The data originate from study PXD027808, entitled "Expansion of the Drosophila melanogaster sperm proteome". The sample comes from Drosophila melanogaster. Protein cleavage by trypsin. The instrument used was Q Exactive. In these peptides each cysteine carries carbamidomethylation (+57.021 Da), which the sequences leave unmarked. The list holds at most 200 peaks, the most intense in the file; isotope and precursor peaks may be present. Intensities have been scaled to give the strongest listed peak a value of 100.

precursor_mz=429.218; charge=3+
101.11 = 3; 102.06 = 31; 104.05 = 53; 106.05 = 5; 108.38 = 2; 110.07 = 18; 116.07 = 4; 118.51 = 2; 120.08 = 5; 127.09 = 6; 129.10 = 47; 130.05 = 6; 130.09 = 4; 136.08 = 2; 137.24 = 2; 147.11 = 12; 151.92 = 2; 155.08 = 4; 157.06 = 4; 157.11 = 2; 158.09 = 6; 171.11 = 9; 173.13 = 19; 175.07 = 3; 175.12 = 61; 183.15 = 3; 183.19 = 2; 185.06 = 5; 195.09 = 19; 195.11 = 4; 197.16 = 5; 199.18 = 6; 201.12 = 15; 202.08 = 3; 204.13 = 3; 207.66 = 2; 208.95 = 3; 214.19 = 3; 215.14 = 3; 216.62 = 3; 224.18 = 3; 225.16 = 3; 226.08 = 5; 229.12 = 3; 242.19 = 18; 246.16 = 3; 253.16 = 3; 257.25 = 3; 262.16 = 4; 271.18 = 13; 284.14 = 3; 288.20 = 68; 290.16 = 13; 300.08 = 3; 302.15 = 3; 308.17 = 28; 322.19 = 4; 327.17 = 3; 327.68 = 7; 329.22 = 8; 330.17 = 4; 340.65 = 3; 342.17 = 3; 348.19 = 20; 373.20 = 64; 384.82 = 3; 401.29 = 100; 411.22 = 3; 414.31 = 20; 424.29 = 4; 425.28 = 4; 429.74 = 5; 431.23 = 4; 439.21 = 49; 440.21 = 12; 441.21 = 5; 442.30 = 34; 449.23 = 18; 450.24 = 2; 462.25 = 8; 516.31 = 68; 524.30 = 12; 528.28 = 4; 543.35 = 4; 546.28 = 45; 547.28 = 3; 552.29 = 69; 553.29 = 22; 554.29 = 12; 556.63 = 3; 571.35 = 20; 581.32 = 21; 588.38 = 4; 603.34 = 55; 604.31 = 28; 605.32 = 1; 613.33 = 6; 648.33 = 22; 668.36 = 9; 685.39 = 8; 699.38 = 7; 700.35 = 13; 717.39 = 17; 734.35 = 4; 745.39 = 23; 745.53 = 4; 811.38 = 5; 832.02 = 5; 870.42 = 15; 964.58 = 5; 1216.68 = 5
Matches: {"HGLMLMGPTGSGK": "99%"}
Modified residues: none; Elemental formula: C54H92N16O16S2; Calculated mass: 1284.6319 Da; Share of listed intensity explained: 31%; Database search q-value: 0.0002; Protein: Male fertility factor kl3 (kl-3, A8Y5B7); Species: Drosophila melanogaster
Annotation: b5 at 552.29; immonium M at 104.05; b4 at 439.21; y1-H2O at 129.10; y6 at 546.28; b3 at 308.17; y4 at 348.19; b2 at 195.09; immonium H at 110.07; y5 at 449.23; b3-H2O at 290.16; y1 at 147.11; b4 isotope at 440.21; a5 at 524.30; y8 at 734.35; y6-H2O at 528.28; y1-NH3 at 130.09; y5-H2O at 431.23; immonium K at 101.11; a4 at 411.22; internal-GSG at 202.08; y2 at 204.13; internal-GLM at 302.15; b6^2 at 342.17; y6 isotope at 547.28; y5 isotope at 450.24
Probable co-eluting peptide: KLSIENSDLLR (3+, m/z 429.91): y1 at 175.12; b2 at 242.19; y2 at 288.20; b3 at 329.22; y3 at 401.29; b4 at 442.30; y4 at 516.31; b5 at 571.35; y5 at 603.34; b6 at 685.39; y6 at 717.39